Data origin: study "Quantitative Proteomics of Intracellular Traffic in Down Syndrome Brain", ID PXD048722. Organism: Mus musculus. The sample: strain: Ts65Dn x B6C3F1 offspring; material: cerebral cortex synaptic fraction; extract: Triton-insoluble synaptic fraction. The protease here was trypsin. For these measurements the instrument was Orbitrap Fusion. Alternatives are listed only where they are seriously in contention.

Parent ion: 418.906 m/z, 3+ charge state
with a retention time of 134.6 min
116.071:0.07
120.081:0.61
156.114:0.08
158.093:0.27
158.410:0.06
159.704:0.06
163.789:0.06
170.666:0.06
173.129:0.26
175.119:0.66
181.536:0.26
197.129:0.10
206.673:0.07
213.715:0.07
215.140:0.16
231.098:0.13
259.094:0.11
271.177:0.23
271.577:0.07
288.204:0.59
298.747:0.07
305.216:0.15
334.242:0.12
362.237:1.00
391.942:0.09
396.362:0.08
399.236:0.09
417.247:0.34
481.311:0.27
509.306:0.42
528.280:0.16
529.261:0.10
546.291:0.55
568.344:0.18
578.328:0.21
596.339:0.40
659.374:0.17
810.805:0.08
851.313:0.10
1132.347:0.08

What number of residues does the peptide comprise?
The peptide has 8 residues.

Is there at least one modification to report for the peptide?
Yes, the peptide carries a TMTpro tag on the N-terminus.

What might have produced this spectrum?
{"[TMTpro]-GFSLEELR": "almost certain"}

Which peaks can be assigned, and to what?
175.12 [y1]; 288.20 [y2]; 417.25 [y3]; 546.29 [y4]; 659.37 [y5]; 362.24 [b1]; 509.31 [b2]; 596.34 [b3]; 158.09 [y1-NH3]; 271.18 [y2-NH3]; 399.24 [y3-H2O]; 528.28 [y4-H2O]; 529.26 [y4-NH3]; 578.33 [b3-H2O]; 334.24 [a1]; 481.31 [a2]; 568.34 [a3]; 231.10 [EE-CO internal]; 259.09 [EE internal]; 120.08 [imm F]; 305.22 [whole tag]